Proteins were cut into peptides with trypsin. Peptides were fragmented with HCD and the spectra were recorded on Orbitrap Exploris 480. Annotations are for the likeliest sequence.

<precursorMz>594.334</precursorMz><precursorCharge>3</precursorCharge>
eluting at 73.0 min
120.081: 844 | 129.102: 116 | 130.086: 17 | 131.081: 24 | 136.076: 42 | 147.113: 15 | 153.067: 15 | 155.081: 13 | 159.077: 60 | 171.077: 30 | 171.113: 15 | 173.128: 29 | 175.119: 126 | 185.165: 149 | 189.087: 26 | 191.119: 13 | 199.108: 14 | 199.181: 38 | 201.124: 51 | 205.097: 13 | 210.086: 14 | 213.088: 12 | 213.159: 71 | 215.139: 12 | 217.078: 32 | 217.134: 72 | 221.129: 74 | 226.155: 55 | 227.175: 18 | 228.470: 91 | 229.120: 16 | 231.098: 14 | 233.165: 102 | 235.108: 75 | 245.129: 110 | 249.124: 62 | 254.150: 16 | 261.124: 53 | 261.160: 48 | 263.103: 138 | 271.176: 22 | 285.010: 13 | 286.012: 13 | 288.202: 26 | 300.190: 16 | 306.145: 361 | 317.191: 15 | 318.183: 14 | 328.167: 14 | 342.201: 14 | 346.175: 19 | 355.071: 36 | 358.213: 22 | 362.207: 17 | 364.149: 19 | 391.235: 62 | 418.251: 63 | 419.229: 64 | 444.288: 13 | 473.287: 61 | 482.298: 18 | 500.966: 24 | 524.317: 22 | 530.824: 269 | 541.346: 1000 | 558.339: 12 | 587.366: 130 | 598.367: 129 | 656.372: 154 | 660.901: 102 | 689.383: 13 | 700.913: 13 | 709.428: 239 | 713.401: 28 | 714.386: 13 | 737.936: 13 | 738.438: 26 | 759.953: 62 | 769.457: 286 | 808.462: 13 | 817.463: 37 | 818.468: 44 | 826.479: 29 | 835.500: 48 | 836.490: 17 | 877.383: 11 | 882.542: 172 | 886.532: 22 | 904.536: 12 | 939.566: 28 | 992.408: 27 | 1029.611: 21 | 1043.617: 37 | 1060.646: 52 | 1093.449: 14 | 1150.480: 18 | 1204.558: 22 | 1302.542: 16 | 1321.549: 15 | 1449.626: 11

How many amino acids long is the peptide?
Its length is 14 residues.

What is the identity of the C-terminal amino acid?
That is arginine (R).

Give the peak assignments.
y1 +R (175.12); y5 (738.44); y6 +P (835.50); y6²⁺ (418.25); y7²⁺ +K (482.30); y8 +P (1060.65); y8²⁺ (530.82); y9²⁺ +L (587.37); y10²⁺ +F (660.90); y11²⁺ +P (709.43); y11³⁺ (473.29); y12²⁺ +T (759.95); y13²⁺ +D (817.46); b2 +FD (263.10); b3 +T (364.15); y6-NH3 (818.47); y8-NH3 (1043.62); y11-NH3²⁺ (700.91); y13-H2O²⁺ (808.46); a2 (235.11); internal TPF-H2O (328.17); internal TPF (346.18); internal PFL (358.21); imm(F) (120.08)

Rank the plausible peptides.
1) FDTPFLPKPLFFRR | 0.99